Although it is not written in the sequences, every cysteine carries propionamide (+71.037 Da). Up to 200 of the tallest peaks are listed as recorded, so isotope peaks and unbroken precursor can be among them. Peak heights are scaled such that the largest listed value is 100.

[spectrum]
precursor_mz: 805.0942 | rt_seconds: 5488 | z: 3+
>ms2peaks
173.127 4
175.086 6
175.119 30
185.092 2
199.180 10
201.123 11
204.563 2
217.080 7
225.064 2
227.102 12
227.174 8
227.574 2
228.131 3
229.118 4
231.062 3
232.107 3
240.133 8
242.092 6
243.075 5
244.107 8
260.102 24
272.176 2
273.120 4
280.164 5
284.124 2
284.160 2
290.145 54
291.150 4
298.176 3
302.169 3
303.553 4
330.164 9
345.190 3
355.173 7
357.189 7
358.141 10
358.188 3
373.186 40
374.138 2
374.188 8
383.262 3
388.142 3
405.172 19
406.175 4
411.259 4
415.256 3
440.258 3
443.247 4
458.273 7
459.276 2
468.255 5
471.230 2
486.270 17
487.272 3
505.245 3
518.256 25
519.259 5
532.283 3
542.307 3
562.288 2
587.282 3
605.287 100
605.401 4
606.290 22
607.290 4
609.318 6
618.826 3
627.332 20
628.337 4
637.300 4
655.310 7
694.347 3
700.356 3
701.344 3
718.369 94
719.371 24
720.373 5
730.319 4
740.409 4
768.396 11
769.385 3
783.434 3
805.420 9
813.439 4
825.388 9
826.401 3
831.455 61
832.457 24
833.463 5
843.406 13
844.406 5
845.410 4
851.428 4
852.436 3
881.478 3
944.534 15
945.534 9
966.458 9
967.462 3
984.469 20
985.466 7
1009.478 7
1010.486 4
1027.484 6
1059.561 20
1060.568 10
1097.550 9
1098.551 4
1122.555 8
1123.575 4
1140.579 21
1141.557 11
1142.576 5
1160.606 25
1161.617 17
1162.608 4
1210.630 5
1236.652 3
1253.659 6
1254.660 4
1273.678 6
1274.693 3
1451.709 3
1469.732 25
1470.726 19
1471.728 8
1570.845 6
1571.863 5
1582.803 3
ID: GW[+15.9949]ILPEMPSLITDILLSLDDR 0.98
Formula: C109H177N25O34S | Theoretical neutral mass: 2412.2610 Da | Precursor mass error: -0.1 ppm | Cleavages seen: 16 of 20 | Protein match: Methanethiol oxidase (SELENBP1, Q2KJ32)
Fragment ions: int SL-CO 173.127; y1 175.119; int PS 185.092; int IL-CO 199.180; int SL 201.123; int TD 217.080; int PE 227.102; int IL 227.174; int DI 229.118; int DD 231.062; a2 232.107; b2-H2O 242.092; b2 260.102; y2-NH3 273.120; int PSL-H2O 280.164; y2 290.145; y2 M+1 291.150; int PSL 298.176; int ITD 330.164; a3 345.190; b3-H2O 355.173; int PEM 358.141; b3 373.186; b3 M+1 374.188; y3-NH3 388.142; y3 405.172; y3 M+1 406.175; int PSLI 411.259; int SLIT 415.256; int LITD 443.247; a4 458.273; a4 M+1 459.276; b4-H2O 468.255; b4 486.270; b4 M+1 487.272; y4 518.256; y4 M+1 519.259; y5-H2O 587.282; y5 605.287; y5 M+1 606.290; y5 M+2 607.290; int PSLITD 627.332; int PSLITD M+1 628.337; int PEMPSL 655.310; b6-H2O 694.347; y6-H2O 700.356; y6-NH3 701.344; y6 718.369; y6 M+1 719.371; y6 M+2 720.373; y7-H2O 813.439; b7-H2O 825.388; y7 831.455; y7 M+1 832.457; y7 M+2 833.463; b7 843.406; b7 M+1 844.406; b7 M+2 845.410; y8 944.534; y8 M+1 945.534; b9-H2O 1009.478; b9-H2O M+1 1010.486; b9 1027.484; y9 1059.561; y9 M+1 1060.568; b10-H2O 1122.555; b10 1140.579; y10 1160.606; y10 M+1 1161.617; b11 1253.659; b11 M+1 1254.660; b13-H2O 1451.709; b13 1469.732; b13 M+1 1470.726; b13 M+2 1471.728; y14 1570.845; b14 1582.803

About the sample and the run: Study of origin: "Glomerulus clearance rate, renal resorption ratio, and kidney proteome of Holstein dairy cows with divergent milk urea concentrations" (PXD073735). This one is from Bos taurus. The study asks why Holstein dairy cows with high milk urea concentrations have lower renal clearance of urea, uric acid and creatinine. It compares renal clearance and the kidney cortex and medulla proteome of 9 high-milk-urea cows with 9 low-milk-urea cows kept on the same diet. Experimental condition: strain: German Holstein; material: kidney cortex and medulla; medium: total mixed ration, 15% crude protein. Digest: trypsin. Spectra from Q Exactive HF.